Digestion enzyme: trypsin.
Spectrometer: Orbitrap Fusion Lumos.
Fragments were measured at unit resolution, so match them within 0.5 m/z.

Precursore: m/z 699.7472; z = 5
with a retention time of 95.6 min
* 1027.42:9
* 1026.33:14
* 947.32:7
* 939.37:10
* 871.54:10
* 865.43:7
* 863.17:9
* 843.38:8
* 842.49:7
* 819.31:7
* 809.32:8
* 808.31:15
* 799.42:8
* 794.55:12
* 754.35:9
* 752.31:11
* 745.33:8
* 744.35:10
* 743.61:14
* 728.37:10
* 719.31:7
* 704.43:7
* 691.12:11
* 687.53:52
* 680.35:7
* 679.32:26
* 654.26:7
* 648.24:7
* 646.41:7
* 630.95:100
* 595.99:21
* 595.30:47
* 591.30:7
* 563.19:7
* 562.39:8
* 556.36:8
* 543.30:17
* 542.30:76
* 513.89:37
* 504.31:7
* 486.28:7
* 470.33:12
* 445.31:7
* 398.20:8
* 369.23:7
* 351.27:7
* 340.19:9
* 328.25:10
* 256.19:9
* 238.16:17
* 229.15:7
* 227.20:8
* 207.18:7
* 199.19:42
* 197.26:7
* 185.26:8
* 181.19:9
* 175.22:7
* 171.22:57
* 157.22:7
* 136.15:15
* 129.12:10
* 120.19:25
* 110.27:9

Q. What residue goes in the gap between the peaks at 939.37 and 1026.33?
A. The residue matching the gap of 86.96 is serine (S), residue mass 87.03.

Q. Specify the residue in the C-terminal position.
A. R (arginine).

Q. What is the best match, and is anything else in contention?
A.
- VVEGTQFEC(+57.02)LKDTFVGPTLIAYSMEHPGAAAR (confidence 99%)

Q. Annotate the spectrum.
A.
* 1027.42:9 y10 13C
* 1026.33:14 y10
* 947.32:7 ?
* 939.37:10 y9
* 871.54:10 y17++
* 865.43:7 ?
* 863.17:9 ?
* 843.38:8 ?
* 842.49:7 ?
* 819.31:7 ?
* 809.32:8 y8 13C
* 808.31:15 y8
* 799.42:8 ?
* 794.55:12 y15++
* 754.35:9 b13++
* 752.31:11 ?
* 745.33:8 ?
* 744.35:10 b7-NH3 or y14++
* 743.61:14 ?
* 728.37:10 ?
* 719.31:7 ?
* 704.43:7 ?
* 691.12:11 ?
* 687.53:52 y13++
* 680.35:7 y7 13C
* 679.32:26 y7
* 654.26:7 ?
* 648.24:7 ?
* 646.41:7 b11++
* 630.95:100 y12++
* 595.99:21 ?
* 595.30:47 y11++
* 591.30:7 ?
* 563.19:7 ?
* 562.39:8 y16+++
* 556.36:8 ?
* 543.30:17 y6 13C
* 542.30:76 y6
* 513.89:37 y10++
* 504.31:7 ?
* 486.28:7 b5
* 470.33:12 y9++
* 445.31:7 y5
* 398.20:8 ?
* 369.23:7 ?
* 351.27:7 ?
* 340.19:9 y7++
* 328.25:10 b3
* 256.19:9 ?
* 238.16:17 ?
* 229.15:7 y2-NH3
* 227.20:8 ?
* 207.18:7 ?
* 199.19:42 b2
* 197.26:7 ?
* 185.26:8 ?
* 181.19:9 b2-H2O
* 175.22:7 y1
* 171.22:57 a2
* 157.22:7 ?
* 136.15:15 imm. Y
* 129.12:10 ?
* 120.19:25 imm. F
* 110.27:9 imm. H

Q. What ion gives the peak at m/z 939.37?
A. The signal at m/z 939.37 is annotated y9: the last 9 residues (MEHPGAAAR), charge 1+.

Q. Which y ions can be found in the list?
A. y1, y5, y6, y7, y8, y9, y10, y11, y12, y13, y15, y16 and y17.

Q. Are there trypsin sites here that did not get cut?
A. The number of missed sites is 1: after K11.

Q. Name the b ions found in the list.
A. b2, b3, b5, b11 and b13.